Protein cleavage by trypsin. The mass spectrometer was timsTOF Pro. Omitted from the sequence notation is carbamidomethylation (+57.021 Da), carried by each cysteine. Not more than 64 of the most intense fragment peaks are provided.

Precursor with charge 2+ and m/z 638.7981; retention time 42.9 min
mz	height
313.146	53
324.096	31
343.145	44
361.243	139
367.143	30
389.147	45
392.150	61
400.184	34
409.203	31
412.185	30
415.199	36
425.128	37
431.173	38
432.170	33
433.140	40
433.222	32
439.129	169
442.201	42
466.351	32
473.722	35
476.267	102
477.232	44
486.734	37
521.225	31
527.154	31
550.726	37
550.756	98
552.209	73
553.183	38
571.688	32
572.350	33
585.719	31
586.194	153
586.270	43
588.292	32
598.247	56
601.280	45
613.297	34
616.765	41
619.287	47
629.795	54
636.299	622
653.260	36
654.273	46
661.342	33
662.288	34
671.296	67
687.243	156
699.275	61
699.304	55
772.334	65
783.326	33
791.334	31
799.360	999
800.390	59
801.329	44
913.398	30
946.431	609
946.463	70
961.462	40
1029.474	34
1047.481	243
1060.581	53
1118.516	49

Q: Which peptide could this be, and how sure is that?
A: GTATFYCDITK (0.99)

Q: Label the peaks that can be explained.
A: 361.243 [y3]; 476.267 [y4]; 636.299 [y5]; 799.360 [y6]; 400.184 [y6++]; 946.431 [y7]; 473.722 [y7++]; 1047.481 [y8]; 1118.516 [y9]; 801.329 [b7]; 1029.474 [y8-H2O]; 550.756 [y9-H2O++]; 601.280 [y10-H2O++]; 313.146 [b4-H2O]; 629.795 [precursor-H2O++]; 389.147 [internal CDI]; 412.185 [internal TFY]; 439.129 [internal YCD]; 552.209 [internal YCDI]; 586.194 [internal FYCD]